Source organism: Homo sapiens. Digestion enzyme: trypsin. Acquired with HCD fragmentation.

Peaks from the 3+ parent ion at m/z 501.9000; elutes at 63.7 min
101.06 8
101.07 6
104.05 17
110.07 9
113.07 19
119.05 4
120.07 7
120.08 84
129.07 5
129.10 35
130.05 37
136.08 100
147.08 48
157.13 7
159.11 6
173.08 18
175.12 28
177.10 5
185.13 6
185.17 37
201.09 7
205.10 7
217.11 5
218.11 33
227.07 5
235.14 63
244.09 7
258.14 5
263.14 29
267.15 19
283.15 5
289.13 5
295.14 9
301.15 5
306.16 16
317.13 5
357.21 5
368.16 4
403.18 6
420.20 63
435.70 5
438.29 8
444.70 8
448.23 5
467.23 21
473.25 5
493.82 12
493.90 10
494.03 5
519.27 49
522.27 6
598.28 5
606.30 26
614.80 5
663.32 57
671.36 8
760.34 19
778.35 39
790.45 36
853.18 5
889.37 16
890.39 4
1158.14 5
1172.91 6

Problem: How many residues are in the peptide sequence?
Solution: Its length is 13 residues.

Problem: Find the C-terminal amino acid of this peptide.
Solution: That is arginine (R).

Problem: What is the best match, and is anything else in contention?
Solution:
- VYFGMQDGSVNMR 0.90

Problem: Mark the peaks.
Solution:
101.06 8 ?
101.07 6 imm. Q
104.05 17 imm. M
110.07 9 ?
113.07 19 ?
119.05 4 ?
120.07 7 ?
120.08 84 imm. F
129.07 5 ?
129.10 35 ?
130.05 37 ?
136.08 100 imm. Y
147.08 48 ?
157.13 7 ?
159.11 6 ?
173.08 18 ?
175.12 28 y1
177.10 5 internal-FG-CO
185.13 6 ?
185.17 37 ?
201.09 7 ?
205.10 7 internal-FG
217.11 5 ?
218.11 33 ?
227.07 5 ?
235.14 63 a2
244.09 7 internal-QD
258.14 5 ?
263.14 29 b2
267.15 19 ?
283.15 5 ?
289.13 5 y2-NH3
295.14 9 y5-NH3^2+
301.15 5 internal-SVN
306.16 16 y2
317.13 5 internal-GMQ
357.21 5 ?
368.16 4 internal-YFG
403.18 6 y3-NH3
420.20 63 y3
435.70 5 ?
438.29 8 ?
444.70 8 y8-H2O^2+
448.23 5 ?
467.23 21 b4
473.25 5 ?
493.82 12 ?
493.90 10 ?
494.03 5 ?
519.27 49 y4
522.27 6 ?
598.28 5 ?
606.30 26 y5
614.80 5 ?
663.32 57 y6
671.36 8 ?
760.34 19 y7-H2O
778.35 39 y7
790.45 36 ?
853.18 5 ?
889.37 16 y8-NH3
890.39 4 ?
1158.14 5 ?
1172.91 6 ?